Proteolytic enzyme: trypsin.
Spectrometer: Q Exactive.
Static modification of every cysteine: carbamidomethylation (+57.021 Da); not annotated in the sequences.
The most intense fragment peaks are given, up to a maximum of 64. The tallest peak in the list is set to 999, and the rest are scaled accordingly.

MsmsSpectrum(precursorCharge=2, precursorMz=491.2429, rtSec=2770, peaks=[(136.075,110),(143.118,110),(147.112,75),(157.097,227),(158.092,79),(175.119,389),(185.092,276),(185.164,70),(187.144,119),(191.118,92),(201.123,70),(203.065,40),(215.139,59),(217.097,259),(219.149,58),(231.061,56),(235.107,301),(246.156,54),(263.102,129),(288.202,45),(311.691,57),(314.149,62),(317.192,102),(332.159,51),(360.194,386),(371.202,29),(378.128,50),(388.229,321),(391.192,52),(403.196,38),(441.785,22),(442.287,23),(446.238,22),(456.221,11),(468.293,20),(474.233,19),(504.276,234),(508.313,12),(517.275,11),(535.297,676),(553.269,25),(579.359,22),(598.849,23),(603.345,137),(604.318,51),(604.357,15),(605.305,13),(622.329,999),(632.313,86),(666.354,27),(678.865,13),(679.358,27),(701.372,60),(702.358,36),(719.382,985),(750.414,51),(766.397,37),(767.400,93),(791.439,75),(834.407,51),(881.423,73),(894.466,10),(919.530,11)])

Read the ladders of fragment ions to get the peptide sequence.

Precursor m/z 491.2429 at 2+ works out to 980.471 Da neutral mass.

y ions read from the C-terminal end; the starting point is water plus a proton (19.018):
y1 175.119: +156.101 = R
y2 246.156: +71.037 = A
y3 317.192: +71.036 = A
y4 388.229: +71.037 = A
y5 535.297: +147.068 = F
y6 622.329: +87.032 = S
y7 719.382: +97.053 = P
y8 834.407: +115.025 = D
End of the y ladder to MH+: 147.07 = F

The match is the peptide FDPSFAAAR. Its calculated mass is 980.472 Da.

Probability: 99%
What each peak is: y1 (175.12), y2 (246.16), y3 (317.19), y4 (388.23), y5 (535.30), y6 (622.33), y7 (719.38), y7 2+ (360.19), y8 (834.41), b2 (263.10), y1-NH3 (158.09), y4-NH3 (371.20), y6-H2O (604.32), y6-NH3 (605.31), y7-H2O (701.37), y7-NH3 (702.36), a2 (235.11), a3 (332.16), internal PS-CO (157.10), internal PS (185.09), internal PSFA (403.20), internal PSFAA (474.23)